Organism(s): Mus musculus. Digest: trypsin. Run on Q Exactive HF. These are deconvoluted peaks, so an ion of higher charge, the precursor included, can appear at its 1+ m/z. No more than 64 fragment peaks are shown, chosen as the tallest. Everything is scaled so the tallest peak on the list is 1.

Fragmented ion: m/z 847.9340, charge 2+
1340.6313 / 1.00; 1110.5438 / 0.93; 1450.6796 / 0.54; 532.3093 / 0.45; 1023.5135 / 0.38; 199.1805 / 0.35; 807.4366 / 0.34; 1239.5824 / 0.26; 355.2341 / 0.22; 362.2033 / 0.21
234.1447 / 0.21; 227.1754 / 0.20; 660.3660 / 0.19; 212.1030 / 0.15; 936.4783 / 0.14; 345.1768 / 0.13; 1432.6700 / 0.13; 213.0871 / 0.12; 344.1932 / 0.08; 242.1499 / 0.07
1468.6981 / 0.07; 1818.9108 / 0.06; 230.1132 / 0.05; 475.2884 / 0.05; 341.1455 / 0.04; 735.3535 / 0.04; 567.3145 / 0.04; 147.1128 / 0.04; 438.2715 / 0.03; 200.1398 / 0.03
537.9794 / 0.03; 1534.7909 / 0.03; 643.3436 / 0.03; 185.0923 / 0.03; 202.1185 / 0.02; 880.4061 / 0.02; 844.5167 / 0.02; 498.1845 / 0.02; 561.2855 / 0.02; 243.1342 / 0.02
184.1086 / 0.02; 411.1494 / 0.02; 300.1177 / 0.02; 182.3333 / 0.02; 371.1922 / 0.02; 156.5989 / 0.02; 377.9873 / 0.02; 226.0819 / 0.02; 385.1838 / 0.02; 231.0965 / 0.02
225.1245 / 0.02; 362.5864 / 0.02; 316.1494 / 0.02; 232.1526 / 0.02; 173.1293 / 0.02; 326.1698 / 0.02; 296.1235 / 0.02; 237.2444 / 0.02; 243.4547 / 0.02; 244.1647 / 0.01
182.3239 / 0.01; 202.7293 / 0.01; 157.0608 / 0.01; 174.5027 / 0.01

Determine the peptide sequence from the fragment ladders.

The precursor at m/z 847.9340 with charge 2+ has a neutral mass of 1693.853 Da.

Reading from the C-terminal end, the y series starts at water plus a proton (19.018):
y1 147.1128: +128.0950 = K
y2 234.1447: +87.0319 = S
y3 362.2033: +128.0586 = Q
y4 475.2884: +113.0851 = L/I
y5 532.3093: +57.0209 = G
y6 660.3660: +128.0567 = Q
y7 807.4366: +147.0706 = F
y8 936.4783: +129.0417 = E
y9 1023.5135: +87.0352 = S
y10 1110.5438: +87.0303 = S
y11 1239.5824: +129.0386 = E
y12 1340.6313: +101.0489 = T
y13 1468.6981: +128.0668 = Q
MH+ exceeds the last y ion by 226.16, corresponding to a mass that would fit L/I + L/I

Start at 1.007 (a proton) and follow the b series from the N-terminus:
b2 227.1754: +226.1681 = a mass that would fit L/I + L/I
b3 355.2341: +128.0587 = Q

Reading, N- to C-terminus: [226.1681 Da]QTESSEFQGLQSK (unresolved stretches are given as masses). Any L could be I.

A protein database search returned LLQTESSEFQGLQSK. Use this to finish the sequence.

- LL: calculated 226.168, observed 226.1681
Total: 1693.852 Da calculated, 1693.853 Da from the precursor.

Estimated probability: 99%
Interpreted peaks: 147.1128 y1 | 199.1805 a2 | 202.1185 int QT-CO | 212.1030 int QT-H2O | 213.0871 int TE-H2O | 227.1754 b2 | 230.1132 int QT | 231.0965 int TE | 234.1447 y2 | 242.1499 int LQ | 344.1932 y3-H2O | 345.1768 y3-NH3 | 355.2341 b3 | 362.2033 y3 | 438.2715 b4-H2O | 475.2884 y4 | 532.3093 y5 | 567.3145 b5-H2O | 643.3436 y6-NH3 | 660.3660 y6 | 807.4366 y7 | 936.4783 y8 | 1023.5135 y9 | 1110.5438 y10 | 1239.5824 y11 | 1340.6313 y12 | 1450.6796 y13-H2O | 1468.6981 y13